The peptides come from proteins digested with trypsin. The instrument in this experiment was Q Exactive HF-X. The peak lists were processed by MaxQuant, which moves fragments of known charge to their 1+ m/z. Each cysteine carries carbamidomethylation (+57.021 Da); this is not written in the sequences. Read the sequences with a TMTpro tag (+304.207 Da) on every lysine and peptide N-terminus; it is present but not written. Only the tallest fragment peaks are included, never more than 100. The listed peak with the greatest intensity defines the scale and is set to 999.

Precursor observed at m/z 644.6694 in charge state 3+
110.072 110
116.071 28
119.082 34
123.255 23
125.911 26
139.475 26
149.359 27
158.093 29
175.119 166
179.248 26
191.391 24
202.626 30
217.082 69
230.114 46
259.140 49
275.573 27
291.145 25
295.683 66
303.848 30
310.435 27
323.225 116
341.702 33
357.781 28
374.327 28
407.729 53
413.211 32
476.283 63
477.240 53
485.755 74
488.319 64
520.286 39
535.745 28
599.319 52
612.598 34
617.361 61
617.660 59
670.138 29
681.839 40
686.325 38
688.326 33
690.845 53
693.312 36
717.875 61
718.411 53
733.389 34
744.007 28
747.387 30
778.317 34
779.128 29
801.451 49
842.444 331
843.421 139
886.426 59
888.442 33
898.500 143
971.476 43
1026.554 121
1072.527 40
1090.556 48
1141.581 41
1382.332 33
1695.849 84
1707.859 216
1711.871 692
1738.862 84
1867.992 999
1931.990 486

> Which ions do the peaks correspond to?
110.072,imm H
158.093,y(1)-NH3+
175.119,y(1)+
259.140,y(2)-NH3+
295.683,b(2)++
413.211,b(4)-NH3++
477.240,b(5)-NH3++
485.755,b(5)++
488.319,y(4)+
617.361,y(5)+
718.411,y(6)+
801.451,y(7)-CH4SO+
842.444,b(4)+
898.500,y(8)-CH4SO+
1026.554,y(9)-CH4SO+
1090.556,y(9)+
1141.581,y(10)-CH4SO+
1931.990,p+

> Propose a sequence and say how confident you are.
ERHDQPM(ox)TEIVTR
Assignment confidence: firm